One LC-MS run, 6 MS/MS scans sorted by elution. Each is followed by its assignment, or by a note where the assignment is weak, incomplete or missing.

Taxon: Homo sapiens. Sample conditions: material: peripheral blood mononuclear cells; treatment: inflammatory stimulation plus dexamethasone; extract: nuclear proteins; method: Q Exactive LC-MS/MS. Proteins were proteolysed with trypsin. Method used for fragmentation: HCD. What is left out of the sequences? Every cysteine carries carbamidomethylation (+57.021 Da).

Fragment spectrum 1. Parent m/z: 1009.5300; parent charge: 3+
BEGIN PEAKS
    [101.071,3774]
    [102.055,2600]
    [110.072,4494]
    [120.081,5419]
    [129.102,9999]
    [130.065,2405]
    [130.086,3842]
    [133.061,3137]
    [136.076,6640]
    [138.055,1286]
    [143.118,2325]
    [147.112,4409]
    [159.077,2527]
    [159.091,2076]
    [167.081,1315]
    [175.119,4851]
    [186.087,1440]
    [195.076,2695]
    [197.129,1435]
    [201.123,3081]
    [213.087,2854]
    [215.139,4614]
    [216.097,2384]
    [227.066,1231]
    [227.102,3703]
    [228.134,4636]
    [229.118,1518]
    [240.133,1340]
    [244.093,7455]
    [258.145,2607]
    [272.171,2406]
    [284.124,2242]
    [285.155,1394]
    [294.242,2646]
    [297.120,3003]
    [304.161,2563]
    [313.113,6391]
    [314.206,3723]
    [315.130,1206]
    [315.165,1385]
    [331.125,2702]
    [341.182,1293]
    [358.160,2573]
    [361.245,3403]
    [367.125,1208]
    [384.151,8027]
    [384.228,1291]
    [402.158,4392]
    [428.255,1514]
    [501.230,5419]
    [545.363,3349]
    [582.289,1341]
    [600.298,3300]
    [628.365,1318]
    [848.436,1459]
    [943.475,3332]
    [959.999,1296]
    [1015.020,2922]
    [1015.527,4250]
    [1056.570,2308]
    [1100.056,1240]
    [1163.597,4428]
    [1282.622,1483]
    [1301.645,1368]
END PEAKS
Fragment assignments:
* 147.112 = y1 +K
* 361.245 = y3 +TL
* 545.363 = y5 +LA
* 1163.597 = y10
* 1015.020 = y18++
* 244.093 = b2 +DQ
* 331.125 = b3 +S
* 402.158 = b4 +A
* 501.230 = b5 +V
* 600.298 = b6 +V
* 129.102 = y1-H2O
* 130.086 = y1-NH3
* 227.066 = b2-NH3
* 313.113 = b3-H2O
* 384.151 = b4-H2O
* 582.289 = b6-H2O
* 216.097 = a2
* 159.077 = internal SA
* 186.087 = internal QG
* 197.129 = internal TL-H2O
* 201.123 = internal DL-CO
* 215.139 = internal TL
* 227.102 = internal PE
* 228.134 = internal VQ
* 229.118 = internal DL
* 240.133 = internal SAV-H2O
* 258.145 = internal SAV
* 284.124 = internal PEG
* 285.155 = internal VQG
* 101.071 = imm. Q
* 102.055 = imm. E
* 110.072 = imm. H
* 120.081 = imm. F
* 136.076 = imm. Y
* 1015.527 = y18++ iso1
Hits:
  DQSAVVVQGLPEGVAFKHPENYDLATLK picked at isotope +1 (probable)
Species: Homo sapiens

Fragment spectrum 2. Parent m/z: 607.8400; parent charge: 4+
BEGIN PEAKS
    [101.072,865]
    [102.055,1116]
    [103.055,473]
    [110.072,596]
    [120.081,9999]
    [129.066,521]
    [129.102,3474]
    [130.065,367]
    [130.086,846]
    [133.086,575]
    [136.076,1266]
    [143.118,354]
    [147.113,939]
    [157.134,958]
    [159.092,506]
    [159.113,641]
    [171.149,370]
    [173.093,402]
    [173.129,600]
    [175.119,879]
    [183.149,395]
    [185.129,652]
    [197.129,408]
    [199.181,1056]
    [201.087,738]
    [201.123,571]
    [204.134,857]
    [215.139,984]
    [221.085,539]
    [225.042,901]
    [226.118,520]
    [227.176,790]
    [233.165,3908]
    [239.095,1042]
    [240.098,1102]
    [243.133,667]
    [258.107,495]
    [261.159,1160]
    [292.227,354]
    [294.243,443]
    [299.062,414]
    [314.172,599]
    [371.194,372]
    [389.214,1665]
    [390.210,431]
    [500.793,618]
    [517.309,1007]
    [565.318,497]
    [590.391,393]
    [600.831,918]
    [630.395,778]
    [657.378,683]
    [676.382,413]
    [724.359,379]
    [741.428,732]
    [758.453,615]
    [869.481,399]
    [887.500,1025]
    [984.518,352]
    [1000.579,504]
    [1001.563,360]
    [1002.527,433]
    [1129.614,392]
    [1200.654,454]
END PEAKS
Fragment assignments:
* 147.113 = y1 +K
* 204.134 = y2 +G
* 389.214 = y4 +GQ
* 517.309 = y5 +K
* 630.395 = y6 +L
* 758.453 = y7 +Q
* 887.500 = y8 +E
* 1000.579 = y9 +L
* 500.793 = y9++
* 1129.614 = y10 +E
* 565.318 = y10++
* 1200.654 = y11 +A
* 600.831 = y11++
* 657.378 = y12++ +L
* 261.159 = b2 +FL
* 1002.527 = b8
* 129.102 = y1-H2O
* 130.086 = y1-NH3
* 741.428 = y7-NH3
* 869.481 = y8-H2O
* 984.518 = b8-H2O
* 233.165 = a2
* 157.134 = internal LA-CO
* 173.093 = internal AE-CO
* 185.129 = internal LA
* 199.181 = internal IL-CO
* 201.087 = internal AE
* 215.139 = internal LE-CO
* 227.176 = internal IL
* 240.098 = internal EQ-H2O
* 243.133 = internal LE
* 258.107 = internal EQ
* 314.172 = internal LAE
* 371.194 = internal LEQ
* 101.072 = imm. Q
* 102.055 = imm. E
* 120.081 = imm. F
Hits:
  FLEQQN[Deamidated]KILLAELEQLKGQGK (possible)
  FLEQQ[Deamidated]NKILLAELEQLKGQGK (unlikely)
  FLEQ[Deamidated]QNKILLAELEQLKGQGK (unlikely)
Positional isomers that this scan does not fully resolve.
Species: Homo sapiens

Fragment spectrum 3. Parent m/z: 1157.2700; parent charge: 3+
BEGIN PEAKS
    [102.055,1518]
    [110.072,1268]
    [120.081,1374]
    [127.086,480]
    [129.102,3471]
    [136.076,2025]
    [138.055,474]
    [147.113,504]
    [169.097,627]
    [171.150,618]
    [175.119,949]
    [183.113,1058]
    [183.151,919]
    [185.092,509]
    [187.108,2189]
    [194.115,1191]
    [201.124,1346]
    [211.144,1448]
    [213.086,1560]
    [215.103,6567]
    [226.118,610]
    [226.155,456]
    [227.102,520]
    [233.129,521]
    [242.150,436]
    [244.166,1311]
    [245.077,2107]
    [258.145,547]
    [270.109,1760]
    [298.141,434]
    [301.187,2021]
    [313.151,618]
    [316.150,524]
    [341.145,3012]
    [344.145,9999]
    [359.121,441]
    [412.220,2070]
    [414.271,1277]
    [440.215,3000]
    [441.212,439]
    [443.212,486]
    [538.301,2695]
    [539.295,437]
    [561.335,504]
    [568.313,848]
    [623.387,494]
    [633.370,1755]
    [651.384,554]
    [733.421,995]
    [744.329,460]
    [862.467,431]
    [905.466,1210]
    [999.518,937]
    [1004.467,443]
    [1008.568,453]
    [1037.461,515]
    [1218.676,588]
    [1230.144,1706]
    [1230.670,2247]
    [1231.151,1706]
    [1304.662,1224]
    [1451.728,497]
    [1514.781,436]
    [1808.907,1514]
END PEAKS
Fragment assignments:
* 147.113 = y1 +K
* 244.166 = y2 +P
* 301.187 = y3 +G
* 414.271 = y4 +L
* 561.335 = y5 +F
* 733.421 = y7 +TA
* 862.467 = y8 +E
* 999.518 = y9 +H
* 1304.662 = y12 +FGT
* 1451.728 = y13 +F
* 215.103 = b2 +VD
* 344.145 = b3 +E
* 443.212 = b4 +V
* 129.102 = y1-H2O
* 226.155 = y2-H2O
* 187.108 = a2
* 316.150 = a3
* 183.151 = internal LP-CO
* 185.092 = internal PD-CO
* 211.144 = internal LP
* 213.086 = internal PD
* 245.077 = internal DE
* 270.109 = internal PDG
* 341.145 = internal PDGA
* 440.215 = internal PDGAV
* 568.313 = internal PDGAVK
* 102.055 = imm. E
* 110.072 = imm. H
* 120.081 = imm. F
Hits:
  VDEVPDGAVKPPTN[Deamidated]KLPIFFFGTHETAFLGPK (likely)
  VDEVPDGAVKPPTNKLPIFFFGTHETAFLGPK picked at isotope +1 (unlikely)
Either deamidation, or the instrument picked a heavier isotope.
Species: Homo sapiens

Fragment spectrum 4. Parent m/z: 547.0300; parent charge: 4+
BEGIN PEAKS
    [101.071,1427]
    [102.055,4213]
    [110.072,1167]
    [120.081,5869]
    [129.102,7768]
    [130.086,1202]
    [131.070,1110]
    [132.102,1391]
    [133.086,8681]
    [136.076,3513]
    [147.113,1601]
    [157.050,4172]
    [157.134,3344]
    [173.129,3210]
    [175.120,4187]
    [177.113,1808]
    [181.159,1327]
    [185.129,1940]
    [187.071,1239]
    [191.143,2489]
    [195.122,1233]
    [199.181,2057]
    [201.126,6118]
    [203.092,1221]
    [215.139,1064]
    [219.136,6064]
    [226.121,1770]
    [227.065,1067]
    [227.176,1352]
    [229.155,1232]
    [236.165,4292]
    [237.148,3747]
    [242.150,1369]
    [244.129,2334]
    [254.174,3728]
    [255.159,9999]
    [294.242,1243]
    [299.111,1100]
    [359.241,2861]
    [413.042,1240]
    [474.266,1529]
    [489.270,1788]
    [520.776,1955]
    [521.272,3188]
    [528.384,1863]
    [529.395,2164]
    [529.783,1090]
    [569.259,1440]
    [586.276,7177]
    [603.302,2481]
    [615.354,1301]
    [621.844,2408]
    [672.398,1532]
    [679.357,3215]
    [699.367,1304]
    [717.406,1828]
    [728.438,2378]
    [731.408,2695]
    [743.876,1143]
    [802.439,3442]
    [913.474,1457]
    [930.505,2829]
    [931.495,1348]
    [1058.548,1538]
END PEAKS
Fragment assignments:
* 175.120 = y1 +R
* 359.241 = y3 +LA
* 474.266 = y4 +D
* 603.302 = y5 +E
* 731.408 = y6 +K
* 802.439 = y7 +A
* 930.505 = y8 +Q
* 1058.548 = y9 +Q
* 529.783 = y9++
* 621.844 = y11++ +AL
* 679.357 = y12++ +D
* 743.876 = y13++ +E
* 244.129 = b2 +N[Deamidated]K
* 586.276 = b5 +LND
* 699.367 = b6 +L
* 913.474 = y8-NH3
* 520.776 = y9-H2O++
* 521.272 = y9-NH3++
* 226.121 = b2-H2O
* 569.259 = b5-NH3
* 101.071 = imm. Q
* 102.055 = imm. E
Hits:
  N[Deamidated]KLNDLEDALQQAKEDLAR (likely)
  NKLN[Deamidated]DLEDALQQAKEDLAR (unlikely)
Positional isomers that this scan does not fully resolve.
Species: Homo sapiens

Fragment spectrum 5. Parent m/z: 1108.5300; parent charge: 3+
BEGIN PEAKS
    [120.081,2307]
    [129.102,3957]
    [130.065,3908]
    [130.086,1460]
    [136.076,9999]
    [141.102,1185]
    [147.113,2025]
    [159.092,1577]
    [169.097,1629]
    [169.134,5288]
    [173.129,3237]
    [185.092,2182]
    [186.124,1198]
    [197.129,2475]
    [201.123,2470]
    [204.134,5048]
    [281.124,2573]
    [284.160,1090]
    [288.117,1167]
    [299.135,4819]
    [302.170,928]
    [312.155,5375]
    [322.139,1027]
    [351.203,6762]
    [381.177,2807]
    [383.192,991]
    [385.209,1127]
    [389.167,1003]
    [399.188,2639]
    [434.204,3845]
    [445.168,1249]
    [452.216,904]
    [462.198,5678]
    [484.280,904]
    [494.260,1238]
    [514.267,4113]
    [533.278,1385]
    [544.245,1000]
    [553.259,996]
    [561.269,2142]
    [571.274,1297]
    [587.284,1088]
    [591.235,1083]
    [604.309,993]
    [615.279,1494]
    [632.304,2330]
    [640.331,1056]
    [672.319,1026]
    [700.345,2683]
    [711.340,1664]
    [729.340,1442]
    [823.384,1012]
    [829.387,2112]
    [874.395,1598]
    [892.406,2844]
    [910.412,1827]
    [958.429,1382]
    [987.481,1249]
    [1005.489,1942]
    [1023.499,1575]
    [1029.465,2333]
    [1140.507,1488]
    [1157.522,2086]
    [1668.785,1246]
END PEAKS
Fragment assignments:
* 147.113 = y1 +K
* 204.134 = y2 +G
* 351.203 = y3 +F
* 514.267 = y4 +Y
* 700.345 = y5 +W
* 829.387 = y6 +E
* 958.429 = y7 +E
* 1029.465 = y8 +A
* 1157.522 = y9 +Q
* 1668.785 = y14
* 201.123 = b2 +SL
* 302.170 = b3 +T
* 910.412 = b9
* 1023.499 = b10 +I
* 129.102 = y1-H2O
* 130.086 = y1-NH3
* 186.124 = y2-H2O
* 1140.507 = y9-NH3
* 284.160 = b3-H2O
* 385.209 = b4-H2O
* 571.274 = b6-H2O
* 672.319 = b7-H2O
* 729.340 = b8-H2O
* 892.406 = b9-H2O
* 1005.489 = b10-H2O
* 173.129 = a2
* 141.102 = internal AP-CO
* 169.097 = internal AP
* 169.134 = internal PV-CO
* 185.092 = internal PS
* 197.129 = internal PV
* 281.124 = internal PSN-H2O
* 288.117 = internal TGE
* 299.135 = internal PSN
* 312.155 = internal PVD
* 322.139 = internal TGY
* 383.192 = internal APVD
* 389.167 = internal TTGE
* 399.188 = internal PVDS
* 445.168 = internal EEW
* 462.198 = internal PSNY
* 561.269 = internal PSNYV
* 632.304 = internal PSNYVA
* 640.331 = internal PVDSIQ
* 120.081 = imm. F
* 136.076 = imm. Y
* 159.092 = imm. W
Hits:
  SLTTGETGYIPSNYVAPVDSIQAEEWYFGK picked at isotope +1 (likely)
  SLTTGETGYIPSN[Deamidated]YVAPVDSIQAEEWYFGK (unlikely)
Either deamidation, or the instrument picked a heavier isotope.
Species: Homo sapiens

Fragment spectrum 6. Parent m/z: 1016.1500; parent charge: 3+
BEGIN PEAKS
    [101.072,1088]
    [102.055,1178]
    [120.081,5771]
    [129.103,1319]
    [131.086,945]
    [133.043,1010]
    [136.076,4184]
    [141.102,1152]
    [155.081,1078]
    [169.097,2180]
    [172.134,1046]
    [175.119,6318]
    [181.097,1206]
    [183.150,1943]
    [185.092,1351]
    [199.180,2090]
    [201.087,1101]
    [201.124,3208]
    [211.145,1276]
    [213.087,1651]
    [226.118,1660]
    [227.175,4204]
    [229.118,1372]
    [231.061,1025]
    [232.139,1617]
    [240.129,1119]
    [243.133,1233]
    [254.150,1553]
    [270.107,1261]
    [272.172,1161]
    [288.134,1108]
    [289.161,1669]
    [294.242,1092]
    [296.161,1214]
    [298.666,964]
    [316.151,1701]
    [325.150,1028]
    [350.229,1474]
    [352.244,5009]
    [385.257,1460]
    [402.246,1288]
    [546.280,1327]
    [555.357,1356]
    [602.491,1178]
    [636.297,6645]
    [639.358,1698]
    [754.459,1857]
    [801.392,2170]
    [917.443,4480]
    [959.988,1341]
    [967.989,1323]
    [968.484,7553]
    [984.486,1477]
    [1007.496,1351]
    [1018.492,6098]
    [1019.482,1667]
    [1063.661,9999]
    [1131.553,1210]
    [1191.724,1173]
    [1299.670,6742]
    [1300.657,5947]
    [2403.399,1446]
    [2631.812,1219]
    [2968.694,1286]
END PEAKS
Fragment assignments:
* 175.119 = y1 +R
* 232.139 = y2 +G
* 289.161 = y3 +G
* 402.246 = y4 +L
* 917.443 = y8
* 1018.492 = y9 +T
* 1299.670 = y12 +PAL
* 967.989 = y19++
* 316.151 = b3 +SDL
* 226.118 = internal AGP
* 270.107 = internal GPD
* 296.161 = internal PPT
* 102.055 = imm. E
* 120.081 = imm. F
* 136.076 = imm. Y
Hits:
  SDLFQ[Deamidated]EDLYPPTAGPDPALTAEEWLGGR (likely)
  SDLFQEDLYPPTAGPDPALTAEEWLGGR picked at isotope +1 (unlikely)
Either deamidation, or the instrument picked a heavier isotope.
Species: Homo sapiens